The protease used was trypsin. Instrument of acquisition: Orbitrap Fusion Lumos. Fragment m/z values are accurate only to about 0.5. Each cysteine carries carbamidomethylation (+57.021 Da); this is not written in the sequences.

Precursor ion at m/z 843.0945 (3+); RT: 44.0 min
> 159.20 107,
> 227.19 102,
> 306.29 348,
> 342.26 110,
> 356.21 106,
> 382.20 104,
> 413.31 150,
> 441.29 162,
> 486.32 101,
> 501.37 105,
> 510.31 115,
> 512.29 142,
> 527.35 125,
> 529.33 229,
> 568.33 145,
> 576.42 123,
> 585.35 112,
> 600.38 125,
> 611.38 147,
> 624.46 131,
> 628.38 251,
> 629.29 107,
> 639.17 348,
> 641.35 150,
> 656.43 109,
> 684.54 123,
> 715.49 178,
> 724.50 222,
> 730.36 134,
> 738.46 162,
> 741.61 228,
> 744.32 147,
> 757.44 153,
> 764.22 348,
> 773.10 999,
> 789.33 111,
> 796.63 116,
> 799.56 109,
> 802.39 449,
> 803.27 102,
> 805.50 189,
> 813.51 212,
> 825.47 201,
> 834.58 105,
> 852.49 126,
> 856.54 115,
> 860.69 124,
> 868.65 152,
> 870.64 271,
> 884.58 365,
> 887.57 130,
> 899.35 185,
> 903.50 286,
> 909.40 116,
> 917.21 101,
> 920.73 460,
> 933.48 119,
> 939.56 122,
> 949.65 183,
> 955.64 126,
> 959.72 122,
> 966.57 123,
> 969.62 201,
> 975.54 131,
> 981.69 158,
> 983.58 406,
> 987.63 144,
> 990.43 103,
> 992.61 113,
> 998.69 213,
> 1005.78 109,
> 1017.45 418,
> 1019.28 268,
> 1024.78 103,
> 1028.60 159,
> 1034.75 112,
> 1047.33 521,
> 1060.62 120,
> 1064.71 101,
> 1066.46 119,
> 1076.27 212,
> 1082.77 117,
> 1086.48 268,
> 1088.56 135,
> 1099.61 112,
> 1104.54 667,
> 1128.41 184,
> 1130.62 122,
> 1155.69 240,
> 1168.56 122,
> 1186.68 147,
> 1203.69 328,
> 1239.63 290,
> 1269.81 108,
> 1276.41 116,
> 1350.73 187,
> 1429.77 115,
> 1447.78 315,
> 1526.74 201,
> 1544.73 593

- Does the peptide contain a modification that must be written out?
  The answer is no.

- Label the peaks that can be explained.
  306.29 [y(2)] | 568.33 [y(4)] | 639.17 [y(5)] | 802.39 [y(6)] | 903.50 [y(7)] | 1017.45 [y(8)] | 1104.54 [y(9)] | 1203.69 [y(10)] | 1350.73 [y(11)] | 1447.78 [y(12)] | 724.50 [y(12)++] | 1544.73 [y(13)] | 773.10 [y(13)++] | 227.19 [b(2)] | 356.21 [b(3)] | 510.31 [b(5)] | 884.58 [b(8)] | 983.58 [b(9)] | 966.57 [b(9)-NH3] | 856.54 [a(8)] | 955.64 [a(9)] | 1086.48 [y(9)-H2O or y(19)++] | 803.27 [y(6) M+1]

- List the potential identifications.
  {"LLEPGINFVPPFVSNTYAFDMR": "99%"}

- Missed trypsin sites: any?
  There are none.

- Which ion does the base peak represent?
  The signal at m/z 773.10 is annotated y(13)++: the last 13 residues (PPFVSNTYAFDMR), charge 2+.

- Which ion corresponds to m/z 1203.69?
  The ion y(10) gives the peak at m/z 1203.69; it corresponds to the last 10 residues (VSNTYAFDMR), charge 1+.

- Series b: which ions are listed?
  b2, b3, b5, b8 and b9.